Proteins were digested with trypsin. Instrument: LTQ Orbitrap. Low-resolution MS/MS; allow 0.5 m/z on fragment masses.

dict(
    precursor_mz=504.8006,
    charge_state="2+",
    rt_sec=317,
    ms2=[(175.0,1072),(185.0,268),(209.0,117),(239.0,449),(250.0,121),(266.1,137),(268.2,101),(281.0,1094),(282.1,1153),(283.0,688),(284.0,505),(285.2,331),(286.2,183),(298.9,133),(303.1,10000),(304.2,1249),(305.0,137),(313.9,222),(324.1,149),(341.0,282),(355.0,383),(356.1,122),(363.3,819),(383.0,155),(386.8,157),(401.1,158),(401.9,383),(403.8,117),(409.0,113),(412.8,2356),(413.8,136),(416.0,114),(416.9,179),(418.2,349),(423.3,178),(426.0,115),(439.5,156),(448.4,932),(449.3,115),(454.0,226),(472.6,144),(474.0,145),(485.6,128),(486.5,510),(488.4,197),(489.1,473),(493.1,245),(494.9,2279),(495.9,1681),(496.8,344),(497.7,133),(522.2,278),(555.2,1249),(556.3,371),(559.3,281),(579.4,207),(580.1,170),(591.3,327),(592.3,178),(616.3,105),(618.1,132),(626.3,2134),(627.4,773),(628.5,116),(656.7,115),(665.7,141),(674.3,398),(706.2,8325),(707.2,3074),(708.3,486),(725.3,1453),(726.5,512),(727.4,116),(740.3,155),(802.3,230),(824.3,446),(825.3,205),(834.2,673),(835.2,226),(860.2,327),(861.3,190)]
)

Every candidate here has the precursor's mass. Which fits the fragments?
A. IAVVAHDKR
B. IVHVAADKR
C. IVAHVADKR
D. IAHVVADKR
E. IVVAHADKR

Result: A, IAVVAHDKR.

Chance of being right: 0.99
Fragment ions:
175.0: y1+
303.1: y2+
418.2: y3+
555.2: y4+
626.3: y5+
725.3: y6+
363.3: y6++
824.3: y7+
412.8: y7++
448.4: y8++
185.0: b2+
284.0: b3+
591.3: b6+
706.2: b7+
834.2: b8+
556.3: y4+ 13C
627.4: y5+ 13C
707.2: b7+ 13C
726.5: y6+ 13C
825.3: y7+ 13C
835.2: b8+ 13C